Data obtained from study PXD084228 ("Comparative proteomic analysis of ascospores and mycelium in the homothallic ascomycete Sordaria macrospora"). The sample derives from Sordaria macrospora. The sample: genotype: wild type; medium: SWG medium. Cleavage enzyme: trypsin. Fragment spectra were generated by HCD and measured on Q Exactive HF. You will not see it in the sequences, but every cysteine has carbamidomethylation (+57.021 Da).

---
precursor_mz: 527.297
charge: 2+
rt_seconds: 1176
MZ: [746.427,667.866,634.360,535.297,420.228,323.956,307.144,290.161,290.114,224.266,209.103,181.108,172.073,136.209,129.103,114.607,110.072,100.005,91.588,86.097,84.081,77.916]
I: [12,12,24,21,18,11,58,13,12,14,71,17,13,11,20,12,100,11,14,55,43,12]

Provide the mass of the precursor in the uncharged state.
1052.579 Da; that is (m/z − 1.00728) times 2.

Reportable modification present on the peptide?
Negative.

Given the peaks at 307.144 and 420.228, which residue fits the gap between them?
Taking the difference yields 113.084, in agreement with leucine or isoleucine (L/I), residue mass 113.084.

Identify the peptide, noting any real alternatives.
HAVNIVLCK
How sure: 0.99
Other possibilities: none

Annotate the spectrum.
84.081 Imm-K-17 | 86.097 Imm-L/I | 110.072 Imm-H | 129.103 y1-18 | 181.108 a2 | 209.103 b2 | 290.114 y2-17 | 290.161 b3-18 | 307.144 y2 | 420.228 y3 | 535.297 b5 | 746.427 y6

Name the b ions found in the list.
b2 and b5.

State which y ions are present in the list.
y2, y3 and y6.

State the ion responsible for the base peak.
m/z: 110.072 | Ion: Imm-H | Description: the immonium ion of histidine

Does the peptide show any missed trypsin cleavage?
Count: 0.